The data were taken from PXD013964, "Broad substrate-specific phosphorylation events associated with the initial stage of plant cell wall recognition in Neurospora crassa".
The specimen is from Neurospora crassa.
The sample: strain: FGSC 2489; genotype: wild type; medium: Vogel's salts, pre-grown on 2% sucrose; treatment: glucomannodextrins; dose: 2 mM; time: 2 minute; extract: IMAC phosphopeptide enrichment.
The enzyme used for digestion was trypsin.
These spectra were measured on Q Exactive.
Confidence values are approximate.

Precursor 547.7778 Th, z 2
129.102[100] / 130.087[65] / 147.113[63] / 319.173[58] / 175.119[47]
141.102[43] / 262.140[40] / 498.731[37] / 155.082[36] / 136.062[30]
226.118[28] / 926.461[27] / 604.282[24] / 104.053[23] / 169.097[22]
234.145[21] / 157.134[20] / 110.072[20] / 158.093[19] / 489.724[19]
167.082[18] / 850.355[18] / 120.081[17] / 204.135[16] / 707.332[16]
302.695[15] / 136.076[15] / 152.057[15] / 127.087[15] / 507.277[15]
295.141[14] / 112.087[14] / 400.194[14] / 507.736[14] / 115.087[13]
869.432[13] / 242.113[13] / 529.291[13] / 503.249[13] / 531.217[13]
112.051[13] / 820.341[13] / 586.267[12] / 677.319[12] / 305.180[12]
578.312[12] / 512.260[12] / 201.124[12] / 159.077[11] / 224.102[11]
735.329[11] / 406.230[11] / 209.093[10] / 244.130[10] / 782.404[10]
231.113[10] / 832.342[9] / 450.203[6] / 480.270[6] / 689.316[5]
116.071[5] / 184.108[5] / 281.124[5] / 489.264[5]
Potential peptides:
- APGSGFATTASK: almost certain
Modifications: none; Theoretical neutral mass: 1093.5404 Da; Explained intensity: 42%; Backbone bonds with an ion: 10 of 11; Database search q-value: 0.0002; Protein match: RNA polymerase II degradation factor 1 (NCU07282, Q7S985); Residues: 397-408; Species: Neurospora crassa; Precursor neutral mass: 1093.541 Da
Peak annotations: 120.08: F immonium, 129.10: y1-H2O, 130.09: y1-NH3, 141.10: a2, 147.11: y1, 169.10: b2, 224.10: internal PGS-H2O, 226.12: b3, 234.15: y2, 242.11: internal PGS, 295.14: b4-H2O, 305.18: y3, 406.23: y4, 489.26: y5-H2O, 503.25: y11-H2O++, 507.28: y5, 512.26: y11++, 578.31: y6, 689.32: b8, 782.40: y8, 869.43: y9, 926.46: y10